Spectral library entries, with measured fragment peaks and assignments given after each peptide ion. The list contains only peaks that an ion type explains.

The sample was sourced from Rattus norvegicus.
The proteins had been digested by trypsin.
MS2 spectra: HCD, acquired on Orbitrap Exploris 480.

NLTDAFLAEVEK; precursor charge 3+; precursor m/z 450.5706
120.081 | 100.0% = imm. F
129.103 | 10.7% = y1-H2O
130.087 | 6.8% = y1-NH3
147.113 | 18.4% = y1
200.139 | 27.3% = a2
201.087 | 14.4% = int(AE)
217.082 | 7.2% = int(TD)
228.134 | 13.5% = b2
258.145 | 16.1% = y2-H2O
276.156 | 18.4% = y2
288.118 | 11.3% = int(TDA)
300.155 | 7.2% = int(AEV)
375.223 | 18.6% = y3
486.252 | 9.8% = y4-H2O
497.237 | 6.1% = b5-H2O
498.216 | 10.7% = b5-NH3
504.267 | 23.6% = y4
515.245 | 22.4% = b5
575.303 | 89.3% = y5
644.304 | 6.5% = b6-H2O
645.293 | 7.9% = b6-NH3
662.317 | 10.2% = b6
688.382 | 42.7% = y6
Match probability: 99%

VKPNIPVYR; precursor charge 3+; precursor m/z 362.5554
136.076 | 16.6% = imm. Y
158.092 | 14.6% = y1-NH3
175.119 | 61.4% = y1
267.655 | 33.9% = y4++
338.183 | 23.4% = y2
422.240 | 14.9% = b4-NH3
437.251 | 31.8% = y3
439.262 | 11.9% = b4
534.303 | 100.0% = y4
Match probability: 99%

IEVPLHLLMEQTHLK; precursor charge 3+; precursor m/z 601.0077
110.071 | 35.9% = imm. H
147.113 | 9.9% = y1
199.180 | 54.9% = int(LL-CO)
215.139 | 66.4% = a2
227.175 | 43.1% = int(LL)
243.134 | 100.0% = b2
251.151 | 10.5% = int(LH)
348.203 | 13.5% = int(PLH)
625.341 | 36.7% = y10++
730.407 | 78.4% = y12++
755.402 | 12.4% = y6
779.941 | 51.3% = y13++
835.457 | 15.0% = y14-H2O++
844.465 | 21.6% = y14++
886.448 | 24.3% = y7
999.528 | 33.1% = y8
1112.612 | 29.0% = y9
1249.672 | 10.2% = y10
Match probability: 99%

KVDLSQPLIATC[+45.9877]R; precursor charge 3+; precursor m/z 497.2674
175.119 | 17.7% = y1
211.145 | 10.0% = b2-NH3
263.158 | 4.4% = b5-H2O++
327.183 | 11.3% = b6-H2O++
410.217 | 9.7% = y7++
425.164 | 15.0% = y3
456.287 | 4.8% = b4
525.305 | 9.1% = b5-H2O
543.318 | 7.3% = b5
609.285 | 100.0% = y5
653.362 | 5.9% = b6-H2O
654.354 | 12.8% = b6-NH3
671.372 | 70.9% = b6
722.371 | 16.5% = y6
819.422 | 28.4% = y7
864.487 | 5.8% = b8-NH3
881.516 | 11.1% = b8
Match probability: 99%

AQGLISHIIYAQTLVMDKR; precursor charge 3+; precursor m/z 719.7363
136.076 | 37.8% = imm. Y
175.119 | 28.1% = y1
183.076 | 34.7% = b2-NH3
185.165 | 100.0% = int(LV-CO)
200.103 | 60.7% = b2
213.160 | 64.3% = int(LV)
257.125 | 30.8% = b3
303.214 | 64.2% = y2
549.282 | 33.4% = y4
648.351 | 62.6% = y5
761.435 | 44.4% = y6
837.953 | 28.9% = y14++
862.483 | 52.2% = y7
894.498 | 27.7% = y15++
933.552 | 32.5% = b9
979.550 | 69.3% = y17++
990.544 | 29.2% = y8
1061.578 | 31.3% = y9
1224.643 | 34.4% = y10
1337.723 | 27.9% = y11
Match probability: 99%